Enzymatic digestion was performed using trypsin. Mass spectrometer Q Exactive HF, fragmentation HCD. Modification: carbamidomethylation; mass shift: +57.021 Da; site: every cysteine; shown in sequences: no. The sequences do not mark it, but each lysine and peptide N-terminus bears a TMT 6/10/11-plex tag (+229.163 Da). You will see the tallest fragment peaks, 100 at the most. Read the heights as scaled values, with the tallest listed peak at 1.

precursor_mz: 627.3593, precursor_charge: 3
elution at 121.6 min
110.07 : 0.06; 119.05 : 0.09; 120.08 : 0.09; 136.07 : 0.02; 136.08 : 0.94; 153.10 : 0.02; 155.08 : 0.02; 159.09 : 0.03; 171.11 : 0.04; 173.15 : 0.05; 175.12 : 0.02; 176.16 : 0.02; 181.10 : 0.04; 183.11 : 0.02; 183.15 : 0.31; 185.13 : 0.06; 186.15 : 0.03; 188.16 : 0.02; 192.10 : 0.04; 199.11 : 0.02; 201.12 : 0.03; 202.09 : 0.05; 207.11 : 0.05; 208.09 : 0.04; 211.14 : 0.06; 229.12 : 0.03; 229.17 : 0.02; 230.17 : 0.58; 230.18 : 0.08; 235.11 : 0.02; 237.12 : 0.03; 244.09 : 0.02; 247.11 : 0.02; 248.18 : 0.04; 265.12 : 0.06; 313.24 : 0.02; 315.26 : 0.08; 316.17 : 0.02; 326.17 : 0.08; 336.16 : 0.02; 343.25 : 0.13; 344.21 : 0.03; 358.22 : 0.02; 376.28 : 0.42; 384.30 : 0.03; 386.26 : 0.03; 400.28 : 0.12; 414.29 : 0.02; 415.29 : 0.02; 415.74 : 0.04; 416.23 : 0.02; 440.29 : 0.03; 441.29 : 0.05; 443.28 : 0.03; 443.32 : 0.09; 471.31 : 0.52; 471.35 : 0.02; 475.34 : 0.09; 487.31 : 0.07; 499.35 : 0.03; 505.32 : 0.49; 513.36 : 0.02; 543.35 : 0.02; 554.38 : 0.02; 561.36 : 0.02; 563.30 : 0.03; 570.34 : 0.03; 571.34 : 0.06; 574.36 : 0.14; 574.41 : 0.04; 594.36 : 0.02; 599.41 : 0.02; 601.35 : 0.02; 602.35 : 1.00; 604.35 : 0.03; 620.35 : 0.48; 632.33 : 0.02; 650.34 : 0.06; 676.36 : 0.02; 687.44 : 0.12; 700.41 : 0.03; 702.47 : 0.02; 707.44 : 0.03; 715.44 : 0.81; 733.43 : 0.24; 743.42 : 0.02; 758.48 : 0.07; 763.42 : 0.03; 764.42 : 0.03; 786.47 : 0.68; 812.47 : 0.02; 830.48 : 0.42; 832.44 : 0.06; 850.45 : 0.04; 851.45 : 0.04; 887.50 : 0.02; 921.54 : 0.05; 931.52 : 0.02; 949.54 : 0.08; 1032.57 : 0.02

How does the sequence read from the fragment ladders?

The precursor at m/z 627.3593, charge 3+, has a neutral mass of 1879.056 Da.

y series, C-terminal residue first, counted from water plus a proton (19.018):
y1 376.28: +357.26 = K(+229.16)
y2 505.32: +129.04 = E
y3 620.35: +115.03 = D
y4 733.43: +113.08 = L/I
y5 830.48: +97.05 = P
y6 931.52: +101.04 = T
Step from the last y ion to MH+: 948.54 = a gap (residues unknown)

Here is the b series, read from the N-terminus and starting from a proton (1.007):
b1 343.25: +342.24 = L/I with the terminal +229.16
b2 400.28: +57.03 = G
b3 471.31: +71.03 = A
b4 602.35: +131.04 = M
b5 715.44: +113.09 = L/I
b6 786.47: +71.03 = A
b7 949.54: +163.07 = Y

The peptide comes out as IGAMLAYTPLDEK, calculated mass 1879.053 Da. Note that the steps do not separate L from I.

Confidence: 99%
Fragment assignments: y1 +K = 376.28, y2 +E = 505.32, y3 +D = 620.35, y4 +L = 733.43, y5 +P = 830.48, y5(2+) = 415.74, y6 +T = 931.52, b1 +I = 343.25, b2 +G = 400.28, b3 +A = 471.31, b4 +M = 602.35, b5 +L = 715.44, b6 +A = 786.47, b7 +Y = 949.54, y2-H2O = 487.31, y5-H2O = 812.47, b8-H2O = 1032.57, a1 = 315.26, a3 = 443.32, a4 = 574.36, a5 = 687.44, a6 = 758.48, a7 = 921.54, internal TP-CO = 171.11, internal TP-H2O = 181.10, internal PL-CO = 183.15, internal LA = 185.13, internal TP = 199.11, internal LD-CO = 201.12, internal AY-CO = 207.11, internal PL = 211.14, internal LD = 229.12, internal AY = 235.11, internal YT-CO = 237.12, internal YT-H2O = 247.11, internal YT = 265.12, internal PLD = 326.17, internal AYT = 336.16, imm(Y) = 136.08, tag ion = 230.17